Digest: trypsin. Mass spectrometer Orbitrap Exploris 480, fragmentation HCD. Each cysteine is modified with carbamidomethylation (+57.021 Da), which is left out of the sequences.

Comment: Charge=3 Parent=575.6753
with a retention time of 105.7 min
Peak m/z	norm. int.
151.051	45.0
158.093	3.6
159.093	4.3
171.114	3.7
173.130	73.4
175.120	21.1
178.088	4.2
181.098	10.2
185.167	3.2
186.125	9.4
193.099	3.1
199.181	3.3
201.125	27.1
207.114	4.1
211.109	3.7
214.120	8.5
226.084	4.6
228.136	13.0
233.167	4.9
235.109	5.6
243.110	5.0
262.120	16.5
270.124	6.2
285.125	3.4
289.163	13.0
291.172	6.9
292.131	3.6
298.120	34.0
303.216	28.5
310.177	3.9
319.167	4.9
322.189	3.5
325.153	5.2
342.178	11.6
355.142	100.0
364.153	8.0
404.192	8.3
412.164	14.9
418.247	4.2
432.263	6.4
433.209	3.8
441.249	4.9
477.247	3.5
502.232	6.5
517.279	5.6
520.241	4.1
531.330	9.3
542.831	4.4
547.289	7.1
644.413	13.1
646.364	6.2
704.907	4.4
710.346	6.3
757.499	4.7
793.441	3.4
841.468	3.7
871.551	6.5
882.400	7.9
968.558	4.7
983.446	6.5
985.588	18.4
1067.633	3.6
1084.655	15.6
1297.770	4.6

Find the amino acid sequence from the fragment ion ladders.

Since the precursor at m/z 575.6753 has charge 3+, its neutral mass is 1724.004 Da.

y series read C-terminus first; origin at water plus a proton (19.018):
y1 175.120: +156.102 = R
y2 303.216: +128.096 = K
y3 418.247: +115.031 = D
y4 531.330: +113.083 = L/I
y5 644.413: +113.083 = L/I
y6 757.499: +113.086 = L/I
y7 871.551: +114.052 = N
y8 985.588: +114.037 = N
y9 1084.655: +99.067 = V
y11 1297.770: +213.115 = a gap (could be G + R, or N + V, in either order)
Final y -> MH+: 427.24 = residues left unassigned

Putting the steps together: [427.24 Da][213.115 Da]VNNLLLDKR. This is not a full sequence. Mass does not tell L from I, so L stands for either.

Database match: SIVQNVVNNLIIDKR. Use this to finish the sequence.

427.24: SIVQ, 427.243 by calculation
213.115: NV, 213.111 by calculation
The whole peptide comes to 1723.994 Da, against 1724.004 measured.

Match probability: 0.99
Fragment matches:
- y1+ +R, 175.120
- y2+ +K, 303.216
- y3+ +D, 418.247
- y4+ +I, 531.330
- y5+ +I, 644.413
- y6+ +L, 757.499
- y7+ +N, 871.551
- y8+ +N, 985.588
- y9+ +V, 1084.655
- y9++, 542.831
- y11+ +NV, 1297.770
- b2+ +SI, 201.125
- y1-NH3+, 158.093
- y8-NH3+, 968.558
- y9-NH3+, 1067.633
- y12-NH3++, 704.907
- a2+, 173.130
- internal VQN, 342.178
- internal VQNV, 441.249